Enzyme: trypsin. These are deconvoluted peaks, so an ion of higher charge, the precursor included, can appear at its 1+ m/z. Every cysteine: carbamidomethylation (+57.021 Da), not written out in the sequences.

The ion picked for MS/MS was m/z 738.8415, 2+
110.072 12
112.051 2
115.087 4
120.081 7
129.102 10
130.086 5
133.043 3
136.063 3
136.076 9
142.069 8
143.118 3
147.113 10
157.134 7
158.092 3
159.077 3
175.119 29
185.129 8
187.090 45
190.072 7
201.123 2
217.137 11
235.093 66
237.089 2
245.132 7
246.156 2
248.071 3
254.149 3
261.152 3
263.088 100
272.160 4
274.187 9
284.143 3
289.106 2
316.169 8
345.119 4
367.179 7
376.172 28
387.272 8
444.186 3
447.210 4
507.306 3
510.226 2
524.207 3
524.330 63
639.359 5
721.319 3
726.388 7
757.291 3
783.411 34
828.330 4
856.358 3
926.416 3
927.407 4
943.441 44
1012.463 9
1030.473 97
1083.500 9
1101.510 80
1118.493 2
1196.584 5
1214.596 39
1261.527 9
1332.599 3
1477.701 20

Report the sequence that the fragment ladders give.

Precursor m/z 738.8415, charge 2+, neutral mass 1475.668 Da.

y series, read from the C-terminus, beginning at water plus a proton (19.018):
y1 175.119: +156.101 = R
y2 274.187: +99.068 = V
y3 387.272: +113.085 = L/I
y4 524.330: +137.058 = H
y5 639.359: +115.029 = D
y6 726.388: +87.029 = S
y7 783.411: +57.023 = G
y8 943.441: +160.030 = C(+57.02)
y9 1030.473: +87.032 = S
y10 1101.510: +71.037 = A
y11 1214.596: +113.086 = L/I
Difference between MH+ and the last y ion: 262.08 = possibly D + F, or D + M(+15.99), or M + M

Starting from a proton (1.007), the b series reads from the N-terminus:
b2 263.088: +262.081 = possibly D + F, or D + M(+15.99), or M + M
b3 376.172: +113.084 = L/I
b4 447.210: +71.038 = A

Together the steps give [gap 262.081]LASCGSDHLVR, with each open stretch written as its mass. L = Leu or Ile.

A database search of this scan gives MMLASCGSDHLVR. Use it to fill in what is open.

262.081: MM, 262.081 by calculation
The whole peptide comes to 1475.668 Da, against 1475.668 measured.

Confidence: 99%
What each peak is: 175.119 [y1+] | 274.187 [y2+] | 387.272 [y3+] | 524.330 [y4+] | 639.359 [y5+] | 726.388 [y6+] | 783.411 [y7+] | 943.441 [y8+] | 1030.473 [y9+] | 1101.510 [y10+] | 1214.596 [y11+] | 263.088 [b2+] | 376.172 [b3+] | 447.210 [b4+] | 158.092 [y1-NH3+] | 507.306 [y4-NH3+] | 926.416 [y8-NH3+] | 1012.463 [y9-H2O+] | 1083.500 [y10-H2O+] | 1196.584 [y11-H2O+] | 235.093 [a2+] | 157.134 [internal-LA-CO] | 159.077 [internal-AS] | 185.129 [internal-LA] | 217.137 [internal-ML-CO] | 245.132 [internal-ML] | 248.071 [internal-SC] | 254.149 [internal-LAS-H2O] | 272.160 [internal-LAS] | 316.169 [internal-MLA] | 110.072 [imm. H] | 133.043 [imm. C(cam)]